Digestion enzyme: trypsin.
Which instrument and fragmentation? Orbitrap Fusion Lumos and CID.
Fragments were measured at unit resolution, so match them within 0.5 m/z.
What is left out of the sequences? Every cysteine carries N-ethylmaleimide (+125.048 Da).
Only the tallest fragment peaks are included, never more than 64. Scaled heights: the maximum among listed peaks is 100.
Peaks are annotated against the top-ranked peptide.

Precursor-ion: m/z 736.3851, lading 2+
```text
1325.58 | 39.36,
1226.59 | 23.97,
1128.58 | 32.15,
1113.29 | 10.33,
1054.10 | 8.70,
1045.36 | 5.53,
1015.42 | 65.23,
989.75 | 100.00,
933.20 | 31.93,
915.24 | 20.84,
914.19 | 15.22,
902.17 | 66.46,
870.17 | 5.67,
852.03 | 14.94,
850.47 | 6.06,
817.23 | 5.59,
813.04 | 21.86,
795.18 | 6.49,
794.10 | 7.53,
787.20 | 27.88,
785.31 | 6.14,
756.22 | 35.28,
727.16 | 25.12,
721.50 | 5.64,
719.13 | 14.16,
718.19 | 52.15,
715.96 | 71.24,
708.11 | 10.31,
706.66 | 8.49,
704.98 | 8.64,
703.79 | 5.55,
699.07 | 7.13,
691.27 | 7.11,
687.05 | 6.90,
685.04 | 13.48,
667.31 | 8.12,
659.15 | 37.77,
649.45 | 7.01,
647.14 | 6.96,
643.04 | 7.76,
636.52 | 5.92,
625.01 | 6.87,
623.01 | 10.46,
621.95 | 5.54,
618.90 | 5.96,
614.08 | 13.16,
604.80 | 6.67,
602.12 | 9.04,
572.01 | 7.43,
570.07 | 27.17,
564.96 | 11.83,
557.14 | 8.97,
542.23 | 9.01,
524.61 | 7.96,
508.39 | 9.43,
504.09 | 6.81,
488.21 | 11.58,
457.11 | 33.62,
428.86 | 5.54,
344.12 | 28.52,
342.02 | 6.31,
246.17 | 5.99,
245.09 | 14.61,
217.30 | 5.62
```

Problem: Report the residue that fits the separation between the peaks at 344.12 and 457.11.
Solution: The step is 112.99; leucine or isoleucine (L/I) has residue mass 113.08 and matches it.

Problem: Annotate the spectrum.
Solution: b2 (245.09), y3-NH3 (342.02), b3 (344.12), b4 (457.11), y4 (488.21), y10^2+ (508.39), a5 (542.23), y11^2+ (564.96), b5 (570.07), y5 (602.12), y12^2+ (614.08), y6 (659.15), b6-H2O (667.31), b6 (685.04), y7-NH3 (699.07), y7 (715.96), prec-H2O^2+ (727.16), b7 (756.22), a8 (785.31), y8 (787.20), b8 (813.04), b9 (870.17), y9 (902.17), y10 (1015.42), b11 (1113.29), y11 (1128.58), b12 (1226.59), b13 (1325.58)

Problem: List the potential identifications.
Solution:
#1 DEVILDAGGNEIVK (99%)

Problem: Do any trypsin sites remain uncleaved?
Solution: It has none.

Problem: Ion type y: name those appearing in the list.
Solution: y4, y5, y6, y7, y8, y9, y10, y11 and y12.

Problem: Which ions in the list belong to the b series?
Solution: b2, b3, b4, b5, b6, b7, b8, b9, b11, b12 and b13.